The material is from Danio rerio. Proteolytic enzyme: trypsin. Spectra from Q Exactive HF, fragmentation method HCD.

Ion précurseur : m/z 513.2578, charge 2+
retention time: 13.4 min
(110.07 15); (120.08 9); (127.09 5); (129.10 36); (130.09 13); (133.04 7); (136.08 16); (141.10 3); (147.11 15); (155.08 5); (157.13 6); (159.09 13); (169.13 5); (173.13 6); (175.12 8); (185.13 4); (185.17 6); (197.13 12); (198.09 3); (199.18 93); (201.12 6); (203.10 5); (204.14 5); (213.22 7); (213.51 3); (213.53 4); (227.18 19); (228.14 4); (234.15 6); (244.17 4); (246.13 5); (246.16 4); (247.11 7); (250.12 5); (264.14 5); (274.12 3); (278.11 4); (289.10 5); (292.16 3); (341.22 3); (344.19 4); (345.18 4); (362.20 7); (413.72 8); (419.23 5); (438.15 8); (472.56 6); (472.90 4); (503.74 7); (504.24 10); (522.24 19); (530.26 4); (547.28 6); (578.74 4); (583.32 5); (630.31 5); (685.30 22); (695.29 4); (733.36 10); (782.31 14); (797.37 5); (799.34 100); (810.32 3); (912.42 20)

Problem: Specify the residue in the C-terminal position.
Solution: Lysine, written K.

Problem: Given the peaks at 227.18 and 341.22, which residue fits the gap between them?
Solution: It works out to 114.04, which fits asparagine (N) (residue mass 114.04).

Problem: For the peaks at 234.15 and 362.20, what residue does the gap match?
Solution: A difference of 128.05 is observed; it matches glutamine (Q), residue mass 128.06.

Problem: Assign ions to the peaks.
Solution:
147.11	y1
234.15	y2
362.20	y3
522.24	y4
685.30	y5
799.34	y6
227.18	b2
341.22	b3
129.10	y1-H2O
130.09	y1-NH3
344.19	y3-H2O
345.18	y3-NH3
199.18	a2
228.14	int(IN)
250.12	int(NY-CO)
278.11	int(NY)
289.10	int(C[+57.0215]Q)
438.15	int(NYC[+57.0215])
133.04	immonium C(cam)
136.08	immonium Y

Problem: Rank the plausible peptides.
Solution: LINYC[+57.0215]QSK
Probability: 0.99